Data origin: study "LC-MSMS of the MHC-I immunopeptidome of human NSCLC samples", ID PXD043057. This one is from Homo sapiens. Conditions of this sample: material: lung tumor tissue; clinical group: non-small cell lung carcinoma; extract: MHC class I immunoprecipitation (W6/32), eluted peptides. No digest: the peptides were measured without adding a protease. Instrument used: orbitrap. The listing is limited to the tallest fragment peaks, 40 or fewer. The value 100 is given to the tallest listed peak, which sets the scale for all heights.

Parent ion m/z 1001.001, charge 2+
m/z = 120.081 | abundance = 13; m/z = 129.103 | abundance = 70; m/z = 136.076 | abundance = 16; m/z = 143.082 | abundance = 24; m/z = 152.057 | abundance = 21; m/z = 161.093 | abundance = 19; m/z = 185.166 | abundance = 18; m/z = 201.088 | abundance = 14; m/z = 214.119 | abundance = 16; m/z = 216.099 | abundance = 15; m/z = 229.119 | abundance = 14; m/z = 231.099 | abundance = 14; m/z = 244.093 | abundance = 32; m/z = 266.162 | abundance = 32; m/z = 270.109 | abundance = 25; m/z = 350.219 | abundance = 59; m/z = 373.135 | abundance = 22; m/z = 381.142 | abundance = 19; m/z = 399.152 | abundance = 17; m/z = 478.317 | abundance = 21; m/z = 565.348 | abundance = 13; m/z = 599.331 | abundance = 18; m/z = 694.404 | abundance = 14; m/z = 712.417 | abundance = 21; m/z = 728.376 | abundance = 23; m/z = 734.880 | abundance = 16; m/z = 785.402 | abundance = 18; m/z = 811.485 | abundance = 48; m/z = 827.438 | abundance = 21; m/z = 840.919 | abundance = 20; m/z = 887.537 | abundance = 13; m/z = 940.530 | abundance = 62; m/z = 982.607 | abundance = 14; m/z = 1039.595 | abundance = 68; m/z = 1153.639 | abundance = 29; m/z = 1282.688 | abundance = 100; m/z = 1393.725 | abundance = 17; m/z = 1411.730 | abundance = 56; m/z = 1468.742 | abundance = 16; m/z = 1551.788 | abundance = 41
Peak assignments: 120.081 (immonium F), 143.082 (y2-H2O), 161.093 (y2), 185.166 (a2), 201.088 (EA internal), 214.119 (y3-H2O), 216.099 (NE-CO internal), 229.119 (VE internal), 231.099 (TE internal), 244.093 (NE internal), 266.162 (HK internal), 350.219 (b3), 373.135 (NEE internal), 478.317 (b4), 565.348 (b5), 694.404 (b6-H2O), 712.417 (b6), 734.880 (b13++), 785.402 (b14++), 811.485 (b7), 840.919 (b15-H2O++), 940.530 (b8), 1039.595 (b9), 1153.639 (b10), 1282.688 (b11), 1393.725 (b12-H2O), 1411.730 (b12), 1468.742 (b13), 1551.788 (b14-H2O)
Match: IVHKSFVEVNEEGTEAAAA
Probability correct: 99%
Formula: C87H137N23O31; Matched intensity: 77%; Bonds covered: 13 of 18; Measured neutral mass: 1999.987 Da; Order not shown by the fragments: I1-H3, E15-A17